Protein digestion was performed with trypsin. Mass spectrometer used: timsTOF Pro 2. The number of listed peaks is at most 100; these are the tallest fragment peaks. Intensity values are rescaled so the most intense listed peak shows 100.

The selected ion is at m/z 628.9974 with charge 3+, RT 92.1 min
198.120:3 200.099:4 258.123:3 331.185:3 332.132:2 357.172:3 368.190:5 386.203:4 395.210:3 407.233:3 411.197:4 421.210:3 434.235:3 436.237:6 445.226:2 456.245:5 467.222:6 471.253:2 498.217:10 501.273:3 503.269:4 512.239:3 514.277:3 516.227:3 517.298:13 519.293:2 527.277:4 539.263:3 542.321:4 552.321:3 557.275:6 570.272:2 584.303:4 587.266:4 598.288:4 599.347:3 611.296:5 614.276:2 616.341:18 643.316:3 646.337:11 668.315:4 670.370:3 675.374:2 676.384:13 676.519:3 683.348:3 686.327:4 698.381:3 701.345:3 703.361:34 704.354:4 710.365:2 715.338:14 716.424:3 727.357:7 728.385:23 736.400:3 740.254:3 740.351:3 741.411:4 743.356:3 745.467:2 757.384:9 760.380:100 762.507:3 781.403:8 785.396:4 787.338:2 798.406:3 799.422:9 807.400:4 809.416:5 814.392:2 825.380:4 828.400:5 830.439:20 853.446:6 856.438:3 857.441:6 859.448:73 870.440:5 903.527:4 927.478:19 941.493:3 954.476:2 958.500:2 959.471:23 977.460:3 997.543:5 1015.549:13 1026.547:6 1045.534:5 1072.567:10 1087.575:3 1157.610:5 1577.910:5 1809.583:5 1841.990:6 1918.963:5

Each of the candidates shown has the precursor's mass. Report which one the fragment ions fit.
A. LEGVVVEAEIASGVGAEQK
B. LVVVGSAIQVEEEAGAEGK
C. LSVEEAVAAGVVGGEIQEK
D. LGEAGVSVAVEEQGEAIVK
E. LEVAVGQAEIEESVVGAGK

Answer C: LSVEEAVAAGVVGGEIQEK. The number of matched b and y ions is 0 for A, 0 for B, 12 for C, 1 for D and 0 for E.

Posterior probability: 99%
Peaks accounted for: 517.30: y4; 646.34: y5; 703.36: y6; 760.38: y7; 859.45: y8; 1015.55: y10; 1157.61: y12; 728.39: b7; 799.42: b8; 870.44: b9; 927.48: b10; 1026.55: b11; 386.20: y3-H2O; 686.33: y6-NH3; 743.36: y7-NH3; 941.49: y9-NH3; 471.25: y9-NH3^2+; 997.54: y10-H2O; 611.30: b6-H2O; 710.37: b7-H2O; 781.40: b8-H2O